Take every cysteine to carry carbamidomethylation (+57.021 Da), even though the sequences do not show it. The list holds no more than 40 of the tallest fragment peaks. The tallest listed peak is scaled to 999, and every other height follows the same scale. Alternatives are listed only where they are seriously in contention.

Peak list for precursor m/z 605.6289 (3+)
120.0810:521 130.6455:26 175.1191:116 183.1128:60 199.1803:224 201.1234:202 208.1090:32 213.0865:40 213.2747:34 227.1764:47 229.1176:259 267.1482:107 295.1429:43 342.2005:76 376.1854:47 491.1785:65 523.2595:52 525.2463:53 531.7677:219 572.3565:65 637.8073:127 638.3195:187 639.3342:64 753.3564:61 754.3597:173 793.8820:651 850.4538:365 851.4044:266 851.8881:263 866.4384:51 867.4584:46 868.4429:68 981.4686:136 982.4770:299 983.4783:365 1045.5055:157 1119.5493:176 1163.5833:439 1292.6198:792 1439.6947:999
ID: LDFFETPDYDQLRR (confidence 0.99)
Chemical formula: C82H119N21O26; Explained intensity: 70%; Neutral mass: 1813.865 Da
Peak identities: imm. F 120.08, y1 175.12, a2 201.12, internal-PD 213.09, b2 229.12, internal-FF-CO 267.15, internal-FF 295.14, b3 376.19, internal-PDYD 491.18, b4 523.26, y8^2 531.77, y4 572.36, y10-H2O^2 637.81, b6 753.36, y12^2 793.88, y6 850.45, y13^2 851.40, y8-NH3 1045.51, y9 1163.58, y10 1292.62, y11 1439.69

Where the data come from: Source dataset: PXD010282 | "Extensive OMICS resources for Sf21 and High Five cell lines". Species in the dataset: Spodoptera frugiperda and Trichoplusia ni. Conditions of this sample: strain: High Five; material: cells; extract: tryptic peptides, high pH reversed-phase prefractionated; method: MaxQuant Andromeda peak list, HCD FTMS. Enzymatic digestion was performed using trypsin. Fragment peaks have been charge-reduced to 1+ wherever their charge could be determined.